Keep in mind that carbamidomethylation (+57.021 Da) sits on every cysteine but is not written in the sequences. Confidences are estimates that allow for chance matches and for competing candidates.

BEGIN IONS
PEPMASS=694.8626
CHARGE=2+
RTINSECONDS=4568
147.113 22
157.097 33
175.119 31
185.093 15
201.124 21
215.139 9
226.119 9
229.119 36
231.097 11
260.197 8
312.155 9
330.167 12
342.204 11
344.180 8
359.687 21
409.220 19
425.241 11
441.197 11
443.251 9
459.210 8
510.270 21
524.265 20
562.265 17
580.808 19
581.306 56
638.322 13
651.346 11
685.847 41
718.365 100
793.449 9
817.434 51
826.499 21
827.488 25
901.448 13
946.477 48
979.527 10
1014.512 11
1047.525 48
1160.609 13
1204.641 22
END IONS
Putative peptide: LDLTEVHATFSR [99%]
Modified residues: none | Calculated mass: 1387.7096 Da | Share of listed intensity explained: 68% | Backbone bonds with an ion: 10 of 11 | Residues whose order the peaks leave open: F10-S11
Ions assigned: 175.12 is y1, 201.12 is a2, 215.14 is int LT, 229.12 is b2, 231.10 is int TE, 312.16 is int DLT-H2O, 330.17 is int DLT, 342.20 is b3, 344.18 is int LTE, 359.69 is y6++, 409.22 is y3, 425.24 is b4-H2O, 443.25 is b4, 459.21 is int DLTE, 510.27 is y4, 524.27 is y9++, 580.81 is y10++, 581.31 is y5, 638.32 is y11++, 718.37 is y6, 817.43 is y7, 946.48 is y8, 1047.53 is y9, 1160.61 is y10

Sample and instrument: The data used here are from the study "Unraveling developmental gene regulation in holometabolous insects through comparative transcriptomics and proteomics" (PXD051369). The sample was prepared from Bombyx mori. Sample details: material: whole animal; time: pupa, day 3 post-pupation; stage: pupa. Proteins were cut into peptides with trypsin. Fragmentation was carried out by HCD, with Orbitrap Exploris 480 as the instrument.